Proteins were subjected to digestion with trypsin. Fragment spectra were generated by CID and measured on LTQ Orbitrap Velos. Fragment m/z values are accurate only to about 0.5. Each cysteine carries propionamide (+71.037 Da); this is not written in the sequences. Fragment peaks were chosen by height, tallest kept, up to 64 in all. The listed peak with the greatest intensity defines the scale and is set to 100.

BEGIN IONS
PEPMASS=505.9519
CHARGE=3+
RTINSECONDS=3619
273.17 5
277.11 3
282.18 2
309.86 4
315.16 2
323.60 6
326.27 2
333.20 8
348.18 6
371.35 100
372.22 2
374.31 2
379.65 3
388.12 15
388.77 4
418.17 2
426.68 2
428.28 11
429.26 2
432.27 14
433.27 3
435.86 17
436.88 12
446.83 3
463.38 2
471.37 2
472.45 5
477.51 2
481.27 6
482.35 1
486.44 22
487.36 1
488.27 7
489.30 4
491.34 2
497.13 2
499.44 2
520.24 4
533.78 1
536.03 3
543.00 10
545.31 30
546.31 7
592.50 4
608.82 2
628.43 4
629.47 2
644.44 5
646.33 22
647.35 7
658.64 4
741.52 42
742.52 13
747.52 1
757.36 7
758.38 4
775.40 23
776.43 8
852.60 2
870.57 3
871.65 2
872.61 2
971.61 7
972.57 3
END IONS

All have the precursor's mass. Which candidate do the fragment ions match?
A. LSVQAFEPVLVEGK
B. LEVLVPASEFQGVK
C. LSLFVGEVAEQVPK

Option A, LSVQAFEPVLVEGK. b and y ions with a match: 17 for A, 2 for B and 2 for C.

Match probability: 0.99
Assignments: 333.20 [y3]; 432.27 [y4]; 545.31 [y5]; 273.17 [y5^2]; 644.44 [y6]; 741.52 [y7]; 371.35 [y7^2]; 870.57 [y8]; 435.86 [y8^2]; 658.64 [y12^2]; 428.28 [b4]; 646.33 [b6]; 775.40 [b7]; 388.12 [b7^2]; 872.61 [b8]; 971.61 [b9]; 486.44 [b9^2]; 543.00 [b10^2]; 592.50 [b11^2]; 315.16 [y3-H2O]; 282.18 [b3-H2O]; 481.27 [b5-H2O]; 628.43 [b6-H2O]; 429.26 [b4 M+1]; 433.27 [y4 M+1]; 482.35 [b5-H2O M+1]; 546.31 [y5 M+1]; 629.47 [b6-H2O M+1]; 647.35 [b6 M+1]; 742.52 [y7 M+1]; 776.43 [b7 M+1]; 871.65 [y8 M+1]; 972.57 [b9 M+1]